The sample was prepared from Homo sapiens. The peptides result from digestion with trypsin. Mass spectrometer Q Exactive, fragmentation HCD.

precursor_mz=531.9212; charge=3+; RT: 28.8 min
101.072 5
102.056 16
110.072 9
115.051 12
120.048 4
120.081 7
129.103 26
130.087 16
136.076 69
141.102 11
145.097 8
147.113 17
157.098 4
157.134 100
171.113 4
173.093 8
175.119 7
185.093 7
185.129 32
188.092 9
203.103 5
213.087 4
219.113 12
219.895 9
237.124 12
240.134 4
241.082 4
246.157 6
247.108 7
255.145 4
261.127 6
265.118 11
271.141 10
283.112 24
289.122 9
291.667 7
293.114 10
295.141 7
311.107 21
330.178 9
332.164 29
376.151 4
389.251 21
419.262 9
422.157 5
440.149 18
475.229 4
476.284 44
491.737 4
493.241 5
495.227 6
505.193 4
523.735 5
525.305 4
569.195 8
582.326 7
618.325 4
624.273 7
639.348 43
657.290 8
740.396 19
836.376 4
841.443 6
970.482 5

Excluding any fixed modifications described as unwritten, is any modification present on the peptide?
Yes, the peptide bears oxidation on M3 and a diglycine remnant of ubiquitin on K11.

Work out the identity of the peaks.
- imm E, 102.056
- y1-H2O, 129.103
- y1-NH3, 130.087
- imm Y, 136.076
- y1, 147.113
- a2, 157.134
- TT-H2O internal, 185.093
- b2, 185.129
- TT internal, 203.103
- TY-CO internal, 237.124
- TY-H2O internal, 247.108
- IM(ox) internal, 261.127
- TY internal, 265.118
- M(ox)Y-CO internal, 283.112
- YE internal, 293.114
- M(ox)Y internal, 311.107
- SK(gg) internal, 330.178
- b3, 332.164
- y2, 389.251
- YEE internal, 422.157
- M(ox)YE internal, 440.149
- YSK(gg)-H2O internal, 475.229
- y3, 476.284
- YSK(gg) internal, 493.241
- b4, 495.227
- M(ox)YEE internal, 569.195
- b5, 624.273
- y4, 639.348
- y5, 740.396
- y6, 841.443
- y7, 970.482

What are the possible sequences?
AIM(ox)YEETTYSK(gg)K
Estimated confidence: 99%

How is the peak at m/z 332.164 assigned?
Ion: b3. m/z: 332.164. Corresponds to the first 3 residues (AIM), charge 1+.

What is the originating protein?
DNA mismatch repair protein Msh6 (MSH6, P52701), residues 842 to 853.

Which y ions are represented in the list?
y1, y2, y3, y4, y5, y6 and y7.